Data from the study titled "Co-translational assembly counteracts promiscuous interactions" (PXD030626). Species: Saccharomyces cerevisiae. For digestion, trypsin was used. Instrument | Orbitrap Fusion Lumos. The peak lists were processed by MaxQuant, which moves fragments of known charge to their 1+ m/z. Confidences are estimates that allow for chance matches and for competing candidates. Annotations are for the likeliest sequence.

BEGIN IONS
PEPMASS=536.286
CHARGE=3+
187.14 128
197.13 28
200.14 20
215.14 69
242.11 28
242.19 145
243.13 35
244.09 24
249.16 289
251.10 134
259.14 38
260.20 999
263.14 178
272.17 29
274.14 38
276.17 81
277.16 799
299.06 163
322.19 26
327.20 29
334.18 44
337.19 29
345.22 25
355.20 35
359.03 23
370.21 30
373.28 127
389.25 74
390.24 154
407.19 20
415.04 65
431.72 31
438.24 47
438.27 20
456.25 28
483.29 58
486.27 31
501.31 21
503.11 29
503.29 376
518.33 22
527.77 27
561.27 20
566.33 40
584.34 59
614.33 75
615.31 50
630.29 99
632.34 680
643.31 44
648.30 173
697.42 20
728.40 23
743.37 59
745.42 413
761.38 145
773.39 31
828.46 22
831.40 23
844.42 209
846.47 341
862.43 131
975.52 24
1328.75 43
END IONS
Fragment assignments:
mz,ion
276.17,y2
389.25,y3
503.29,y4
632.34,y5
745.42,y6
846.47,y7
1328.75,y12
407.19,b3
561.27,b5
648.30,b6
761.38,b7
862.43,b8
431.72,b8++
975.52,b9
259.14,y2-NH3
486.27,y4-NH3
614.33,y5-H2O
615.31,y5-NH3
728.40,y6-NH3
828.46,y7-H2O
630.29,b6-H2O
743.37,b7-H2O
844.42,b8-H2O
251.10,a2
187.14,int(IT-CO)
197.13,int(IT-H2O)
215.14,int(IT)
242.11,int(PGS)
243.13,int(LE)
244.09,int(EN)
355.20,int(PGSI)
370.21,int(KPGS)
456.25,int(PGSIT)
Interpretation: DYKPGSITLENITR (confident, 99%)
Formula: C70H115N19O24 | Calculated mass: 1605.8362 Da | Share of listed intensity explained: 51% | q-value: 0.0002 | From protein: Mediator of RNA polymerase II transcription subunit 1 (MED1, Q12321) | Protein positions: 20-33 | Residues whose order the peaks leave open: D1-Y2, P4-G5, T13-R14